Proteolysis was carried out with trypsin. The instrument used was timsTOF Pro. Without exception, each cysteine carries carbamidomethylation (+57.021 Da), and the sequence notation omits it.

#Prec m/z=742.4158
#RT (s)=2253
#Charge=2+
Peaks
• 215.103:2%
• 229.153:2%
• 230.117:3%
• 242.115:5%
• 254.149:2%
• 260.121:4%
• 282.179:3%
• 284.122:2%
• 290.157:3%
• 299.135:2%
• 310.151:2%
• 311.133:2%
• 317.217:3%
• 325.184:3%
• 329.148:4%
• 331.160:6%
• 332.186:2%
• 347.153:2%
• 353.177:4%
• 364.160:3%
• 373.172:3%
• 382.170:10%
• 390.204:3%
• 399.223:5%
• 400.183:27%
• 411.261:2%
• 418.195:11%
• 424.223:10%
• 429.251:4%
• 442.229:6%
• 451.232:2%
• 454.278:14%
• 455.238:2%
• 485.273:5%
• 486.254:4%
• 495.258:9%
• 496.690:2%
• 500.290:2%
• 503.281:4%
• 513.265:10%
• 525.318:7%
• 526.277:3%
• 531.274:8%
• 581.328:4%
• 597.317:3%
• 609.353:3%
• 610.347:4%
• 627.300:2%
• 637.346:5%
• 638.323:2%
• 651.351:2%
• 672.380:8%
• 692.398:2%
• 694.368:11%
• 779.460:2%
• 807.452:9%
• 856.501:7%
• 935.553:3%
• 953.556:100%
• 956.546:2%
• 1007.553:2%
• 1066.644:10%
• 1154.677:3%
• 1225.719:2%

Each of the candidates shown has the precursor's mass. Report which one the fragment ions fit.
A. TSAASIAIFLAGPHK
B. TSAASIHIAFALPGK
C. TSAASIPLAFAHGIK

Answer: C
Matched b and y ion counts: 6 for A, 6 for B and 11 for C.

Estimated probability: 0.99
Peaks accounted for:
- y3+, 317.217
- y4+, 454.278
- y5+, 525.318
- y6+, 672.380
- y8+, 856.501
- y9+, 953.556
- y10+, 1066.644
- b3+, 260.121
- b4+, 331.160
- b5+, 418.195
- b6+, 531.274
- b3-H2O+, 242.115
- b5-H2O+, 400.183
- b6-H2O+, 513.265
- a6+, 503.281
- int(PLA), 282.179
- int(SIPL), 411.261
- int(PLAF), 429.251
- int(PLAFAH), 637.346